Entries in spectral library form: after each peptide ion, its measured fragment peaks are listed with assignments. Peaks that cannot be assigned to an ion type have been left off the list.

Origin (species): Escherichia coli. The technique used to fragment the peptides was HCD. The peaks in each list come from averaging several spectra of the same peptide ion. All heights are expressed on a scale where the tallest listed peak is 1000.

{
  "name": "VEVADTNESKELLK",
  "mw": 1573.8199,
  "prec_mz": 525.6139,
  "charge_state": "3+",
  "mzs": [201.125,229.120,129.103,147.114,143.119,130.087,171.114,260.198,717.457,159.077,1176.625,187.072,846.498,960.540,624.327,1061.584,286.144,216.100],
  "intensities": [1000,662,600,367,238,226,140,130,111,95,95,94,90,88,78,75,65,64],
  "assignment": ["a2","b2","y1-H2O","y1","int VA-CO","y1-NH3","int VA","y2","y6","int AD-CO","y10","int AD","y7","y8","y11 2+","y9","int VAD","int TN"]
}
Confidence: 99%